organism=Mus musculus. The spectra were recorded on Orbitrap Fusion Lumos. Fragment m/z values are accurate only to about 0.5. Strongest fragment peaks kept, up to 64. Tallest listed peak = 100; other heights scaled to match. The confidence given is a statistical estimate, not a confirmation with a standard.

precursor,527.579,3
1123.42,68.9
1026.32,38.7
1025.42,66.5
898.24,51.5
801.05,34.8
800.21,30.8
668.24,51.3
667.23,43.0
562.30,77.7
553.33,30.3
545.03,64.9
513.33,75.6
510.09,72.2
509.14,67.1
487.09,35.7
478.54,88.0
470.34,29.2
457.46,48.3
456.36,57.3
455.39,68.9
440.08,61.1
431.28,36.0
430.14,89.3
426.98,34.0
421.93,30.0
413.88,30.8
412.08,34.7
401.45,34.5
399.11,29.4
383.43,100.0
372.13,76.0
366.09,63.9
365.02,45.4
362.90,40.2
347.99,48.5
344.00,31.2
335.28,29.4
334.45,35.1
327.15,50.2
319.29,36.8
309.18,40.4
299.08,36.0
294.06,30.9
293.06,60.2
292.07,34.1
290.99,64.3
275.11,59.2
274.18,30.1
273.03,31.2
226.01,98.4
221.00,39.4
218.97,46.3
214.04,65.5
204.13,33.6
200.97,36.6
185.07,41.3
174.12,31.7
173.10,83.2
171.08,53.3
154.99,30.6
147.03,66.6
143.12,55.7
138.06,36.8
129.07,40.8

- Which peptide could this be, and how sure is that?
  {"LGSSLPQDDDT[Phospho]PKK": "99%"}

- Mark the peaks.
  129.07: y1-H2O, 143.12: a2, 147.03: y1, 171.08: b2, 275.11: y2, 372.13: y3, 553.33: y4, 562.30: y9^2, 668.24: y5, 898.24: y7, 1123.42: y9

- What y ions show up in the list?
  y1, y2, y3, y4, y5, y7 and y9.